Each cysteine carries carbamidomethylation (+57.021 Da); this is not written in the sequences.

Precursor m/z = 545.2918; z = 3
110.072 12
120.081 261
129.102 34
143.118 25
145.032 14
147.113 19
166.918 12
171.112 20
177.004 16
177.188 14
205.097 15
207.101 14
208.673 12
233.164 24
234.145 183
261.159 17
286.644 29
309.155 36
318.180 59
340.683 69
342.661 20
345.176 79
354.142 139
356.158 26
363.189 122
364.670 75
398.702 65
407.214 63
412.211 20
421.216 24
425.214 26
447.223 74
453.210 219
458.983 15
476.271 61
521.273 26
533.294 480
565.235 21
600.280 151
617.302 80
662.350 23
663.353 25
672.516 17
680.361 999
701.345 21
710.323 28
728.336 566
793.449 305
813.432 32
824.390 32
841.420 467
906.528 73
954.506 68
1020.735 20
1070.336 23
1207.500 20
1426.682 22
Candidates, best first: {"SEHVFQILFGIESK": "99%"}
Modified residues: none
Error: +1.5 ppm
Intensity explained: 89%
Taxon: Homo sapiens
Marked peaks:
147.113,y1
234.145,y2
363.189,y3
476.271,y4
533.294,y5
680.361,y6
340.683,y6^2+
793.449,y7
906.528,y8
354.142,b3
453.210,b4
600.280,b5
728.336,b6
364.670,b6^2+
841.420,b7
421.216,b7^2+
954.506,b8
129.102,y1-H2O
345.176,y3-H2O
662.350,y6-H2O
710.323,b6-H2O
356.158,b6-NH3^2+
824.390,b7-NH3
412.211,b7-H2O^2+
425.214,a4
143.118,internal-GI-CO
171.112,internal-GI
205.097,internal-FG
233.164,internal-LF-CO
261.159,internal-LF
318.180,internal-LFG
447.223,internal-FGIE
110.072,imm(H)
120.081,imm(F)

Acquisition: Organism(s): Homo sapiens. Digestion protease: trypsin. Fragmentation was carried out by HCD.